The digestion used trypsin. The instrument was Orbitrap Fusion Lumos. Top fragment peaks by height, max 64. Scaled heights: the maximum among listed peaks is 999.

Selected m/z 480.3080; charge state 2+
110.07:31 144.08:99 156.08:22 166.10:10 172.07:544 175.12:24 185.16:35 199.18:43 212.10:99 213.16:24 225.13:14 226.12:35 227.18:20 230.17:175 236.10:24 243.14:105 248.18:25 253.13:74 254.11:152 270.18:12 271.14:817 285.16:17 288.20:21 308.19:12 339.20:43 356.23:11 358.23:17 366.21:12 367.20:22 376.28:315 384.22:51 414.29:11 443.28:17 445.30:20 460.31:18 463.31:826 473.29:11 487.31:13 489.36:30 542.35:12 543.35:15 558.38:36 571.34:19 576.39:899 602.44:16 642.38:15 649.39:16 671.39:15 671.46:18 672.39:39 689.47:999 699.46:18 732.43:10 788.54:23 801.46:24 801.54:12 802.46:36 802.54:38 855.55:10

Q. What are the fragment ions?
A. 689.47 (y4), 576.39 (y3), 463.31 (y2), 271.14 (b3), 172.07 (b2), 376.28 (y1), 230.17 (whole tag), 254.11 (b3-NH3), 243.14 (a3), 144.08 (a2), 253.13 (b3-H2O), 384.22 (b4), 199.18 (internal IL-CO), 558.38 (y3-H2O), 185.16 (internal VI-CO), 213.16 (internal VI), 788.54 (y5), 367.20 (b4-NH3), 227.18 (internal IL), 445.30 (y2-H2O), 671.46 (y4-H2O), 366.21 (b4-H2O), 270.18 (internal GVI), 356.23 (a4)

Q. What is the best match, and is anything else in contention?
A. NGVILSK[TMT6plex] - 98%

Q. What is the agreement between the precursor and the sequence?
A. Taking 480.3080 as the calculated m/z, the error equals 0.0 ppm.

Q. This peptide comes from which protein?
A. Transgelin (TAGLN, A0ABI8ADB1), residues 87 to 93 (shared; other genes: 1).

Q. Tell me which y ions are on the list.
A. y1, y2, y3, y4 and y5.

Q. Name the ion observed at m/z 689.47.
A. m/z: 689.47 | Ion: y4 | Description: the last 4 residues (ILSK), charge 1+